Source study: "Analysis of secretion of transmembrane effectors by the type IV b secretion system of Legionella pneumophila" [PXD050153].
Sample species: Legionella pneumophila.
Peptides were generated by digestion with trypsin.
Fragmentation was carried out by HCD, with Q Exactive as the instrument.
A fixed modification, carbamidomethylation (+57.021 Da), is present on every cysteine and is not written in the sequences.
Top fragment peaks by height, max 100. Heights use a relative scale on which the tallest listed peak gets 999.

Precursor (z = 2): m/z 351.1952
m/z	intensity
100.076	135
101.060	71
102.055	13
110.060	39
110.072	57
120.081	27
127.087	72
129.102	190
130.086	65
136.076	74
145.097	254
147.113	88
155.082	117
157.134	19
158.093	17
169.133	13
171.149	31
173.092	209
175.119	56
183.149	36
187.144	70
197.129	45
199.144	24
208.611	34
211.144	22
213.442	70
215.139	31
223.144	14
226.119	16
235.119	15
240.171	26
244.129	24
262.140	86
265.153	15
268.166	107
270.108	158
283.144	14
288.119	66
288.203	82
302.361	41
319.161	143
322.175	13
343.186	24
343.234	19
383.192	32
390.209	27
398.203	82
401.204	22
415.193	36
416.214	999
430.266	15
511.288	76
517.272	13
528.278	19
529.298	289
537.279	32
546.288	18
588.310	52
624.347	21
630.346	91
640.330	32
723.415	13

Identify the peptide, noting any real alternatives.
- ATLPGDK [99%]

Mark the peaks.
y1 = 147.11; y2 = 262.14; y3 = 319.16; y4 = 416.21; y4++ = 208.61; y5 = 529.30; y5++ = 265.15; y6 = 630.35; b2 = 173.09; y1-H2O = 129.10; y1-NH3 = 130.09; y2-H2O = 244.13; y4-H2O = 398.20; y5-H2O = 511.29; b2-H2O = 155.08; b3-H2O = 268.17; a2 = 145.10; internal LP-CO = 183.15; internal TL-CO = 187.14; internal TL-H2O = 197.13; internal LP = 211.14; internal TL = 215.14; internal PGD = 270.11; internal LPGD = 383.19

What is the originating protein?
IcmB protein (icmB, Q6QG64), residues 239 to 245; it is shared, with other genes numbering 3.

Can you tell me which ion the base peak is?
m/z 416.214 is due to y4, that is, the last 4 residues (PGDK), charge 1+.